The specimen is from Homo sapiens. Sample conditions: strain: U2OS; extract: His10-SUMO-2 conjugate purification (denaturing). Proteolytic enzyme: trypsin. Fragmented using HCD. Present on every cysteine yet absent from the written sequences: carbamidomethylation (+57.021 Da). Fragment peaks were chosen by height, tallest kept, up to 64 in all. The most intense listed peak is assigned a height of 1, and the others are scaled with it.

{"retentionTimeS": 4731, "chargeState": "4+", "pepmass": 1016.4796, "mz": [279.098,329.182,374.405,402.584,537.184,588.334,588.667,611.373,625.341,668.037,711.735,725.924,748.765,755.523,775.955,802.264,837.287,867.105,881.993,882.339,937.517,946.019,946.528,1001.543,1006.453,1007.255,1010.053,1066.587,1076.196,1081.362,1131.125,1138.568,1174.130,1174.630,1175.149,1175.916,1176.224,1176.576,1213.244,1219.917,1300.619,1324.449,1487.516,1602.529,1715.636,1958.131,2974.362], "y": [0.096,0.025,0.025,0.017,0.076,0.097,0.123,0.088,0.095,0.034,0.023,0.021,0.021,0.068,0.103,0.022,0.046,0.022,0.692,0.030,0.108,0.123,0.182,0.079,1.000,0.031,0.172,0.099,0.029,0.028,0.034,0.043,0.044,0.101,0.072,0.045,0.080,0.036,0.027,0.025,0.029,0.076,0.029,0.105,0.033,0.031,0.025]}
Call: YDEEGGGEEDQDYDLSQLQQPDTVEPDAIKPVGIRR picked at isotope +1
Match confidence: 85%
Other candidates: n/a
Modified residues: none
Chemical formula: C172H265N47O67
Theoretical neutral mass: 4060.8774 Da
Source protein: Cadherin-2 (CDH2, P19022)
Organism: Homo sapiens
Annotated peaks: 279.098 [b2]; 329.182 [int(LSQ)]; 537.184 [b4]; 588.334 [y16+++]; 588.667 [y16+++ M+1]; 611.373 [y11++]; 775.955 [y14++]; 837.287 [b8]; 881.993 [y16++]; 937.517 [y17-NH3++]; 946.019 [y17++]; 946.528 [y17++ M+1]; 1001.543 [y18-NH3++]; 1010.053 [y18++]; 1066.587 [y19++]; 1081.362 [b10]; 1174.130 [y21++]; 1174.630 [y21++ M+1]; 1175.916 [y32+++]; 1324.449 [b12]; 1487.516 [b13]; 1602.529 [b14]; 1715.636 [b15]